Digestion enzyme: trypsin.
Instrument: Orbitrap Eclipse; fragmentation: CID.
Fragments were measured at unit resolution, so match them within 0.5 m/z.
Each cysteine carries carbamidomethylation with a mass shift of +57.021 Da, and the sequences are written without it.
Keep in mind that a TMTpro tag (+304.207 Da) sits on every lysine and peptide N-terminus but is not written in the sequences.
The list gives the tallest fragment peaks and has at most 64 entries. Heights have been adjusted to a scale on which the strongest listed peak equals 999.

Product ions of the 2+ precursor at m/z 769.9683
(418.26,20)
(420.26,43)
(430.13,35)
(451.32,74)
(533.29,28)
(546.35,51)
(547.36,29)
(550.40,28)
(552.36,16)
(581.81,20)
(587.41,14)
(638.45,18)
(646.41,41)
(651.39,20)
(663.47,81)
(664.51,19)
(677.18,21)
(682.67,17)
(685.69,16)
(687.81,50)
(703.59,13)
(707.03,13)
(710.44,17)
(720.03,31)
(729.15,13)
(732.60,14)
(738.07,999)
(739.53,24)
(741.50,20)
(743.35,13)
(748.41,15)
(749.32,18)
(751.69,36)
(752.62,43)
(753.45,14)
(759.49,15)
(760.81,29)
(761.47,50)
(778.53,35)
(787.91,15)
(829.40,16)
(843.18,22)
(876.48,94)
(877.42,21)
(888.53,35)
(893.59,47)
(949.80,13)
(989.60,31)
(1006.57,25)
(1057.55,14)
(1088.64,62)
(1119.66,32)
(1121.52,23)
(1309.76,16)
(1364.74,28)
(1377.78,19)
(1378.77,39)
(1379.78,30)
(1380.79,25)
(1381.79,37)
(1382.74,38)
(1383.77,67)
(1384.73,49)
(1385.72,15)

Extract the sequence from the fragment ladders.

The precursor's neutral mass is 1537.922 Da, given m/z 769.9683 and charge 2+.

The y ions, taken from the C-terminus, build up from water plus a proton (19.018):
y1 451.32: +432.30 = K(+304.21)
y2 550.40: +99.08 = V
y3 663.47: +113.07 = L/I
y4 778.53: +115.06 = D
y5 893.59: +115.06 = D
y6 1006.57: +112.98 = L/I
y7 1119.66: +113.09 = L/I
Delta mass, final y ion to intact peptide (MH+): 419.27 = D with the terminal +304.21

b ions, from the N-terminus, starting at a proton (1.007):
b1 420.26: +419.25 = D with the terminal +304.21
b3 646.41: +226.15 = a gap (could be E + P, or L/I + L/I, in either order)
b5 876.48: +230.07 = a gap (could be D + D, or E + T, or M + V, in either order)
b7 1088.64: +212.16 = a gap (could be D + P, or L/I + V, in either order)
Spacing between the final b ion and MH+ minus water: 432.28 = K(+304.21)

Peptide: DIIDDLVK | calculated mass: 1537.921 Da. Telling L from I takes more than these masses.

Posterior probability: 0.99
Interpreted peaks:
y1+ 451.32
y2+ 550.40
y3+ 663.47
y4+ 778.53
y5+ 893.59
y6+ 1006.57
y7+ 1119.66
b1+ 420.26
b3+ 646.41
b5+ 876.48
b7+ 1088.64
y3+ 13C 664.51
b5+ 13C 877.42